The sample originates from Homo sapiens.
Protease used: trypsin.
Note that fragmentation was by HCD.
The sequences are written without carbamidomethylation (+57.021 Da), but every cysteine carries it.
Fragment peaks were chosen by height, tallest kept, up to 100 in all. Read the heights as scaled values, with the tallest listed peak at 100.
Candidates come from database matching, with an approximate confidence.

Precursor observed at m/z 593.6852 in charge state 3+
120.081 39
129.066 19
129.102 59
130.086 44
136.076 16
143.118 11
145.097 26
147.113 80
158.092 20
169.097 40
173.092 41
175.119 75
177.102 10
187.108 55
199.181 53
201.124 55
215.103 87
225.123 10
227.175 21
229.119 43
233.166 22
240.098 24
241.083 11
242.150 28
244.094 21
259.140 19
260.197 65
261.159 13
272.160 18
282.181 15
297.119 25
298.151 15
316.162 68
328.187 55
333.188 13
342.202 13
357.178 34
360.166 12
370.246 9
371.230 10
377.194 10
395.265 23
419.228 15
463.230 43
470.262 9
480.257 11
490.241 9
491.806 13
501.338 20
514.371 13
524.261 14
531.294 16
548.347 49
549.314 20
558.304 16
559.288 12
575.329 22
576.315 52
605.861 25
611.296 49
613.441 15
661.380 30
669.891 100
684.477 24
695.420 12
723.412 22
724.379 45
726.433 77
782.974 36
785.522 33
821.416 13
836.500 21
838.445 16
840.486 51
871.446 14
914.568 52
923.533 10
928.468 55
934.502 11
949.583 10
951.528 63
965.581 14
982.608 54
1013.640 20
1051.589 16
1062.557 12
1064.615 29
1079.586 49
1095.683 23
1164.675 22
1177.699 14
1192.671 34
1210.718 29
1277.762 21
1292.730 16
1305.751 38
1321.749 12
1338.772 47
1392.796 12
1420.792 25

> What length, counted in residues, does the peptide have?
15 residues long.

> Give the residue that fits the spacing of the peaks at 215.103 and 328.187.
Gap: 113.084 | Match: leucine or isoleucine (L/I) | Residue mass: 113.084

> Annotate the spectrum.
129.102	y1-18
130.086	y1-17
147.113	y1
187.108	a2
215.103	b2
260.197	y2
328.187	b3
342.202	internal-DLI
357.178	internal-IQD
370.246	y3-18
371.230	y3-17
470.262	internal-DLIQ
491.806	y8^2
501.338	y4
548.347	y9^2
575.329	b10^2
605.861	y10^2
661.380	y11-17^2
669.891	y11^2
723.412	internal-PRVELQ
726.433	y12^2
782.974	y13^2
840.486	y14^2
965.581	y8-17
982.608	y8
1095.683	y9
1210.718	y10
1321.749	y11-17
1338.772	y11

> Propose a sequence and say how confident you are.
1. VDLIQDLPRVELQIK | 99%

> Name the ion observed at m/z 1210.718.
Ion: y10. m/z: 1210.718. Corresponds to the last 10 residues (DLPRVELQIK), charge 1+.

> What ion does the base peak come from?
m/z 669.891 corresponds to y11^2, i.e. the last 11 residues (QDLPRVELQIK), charge 2+.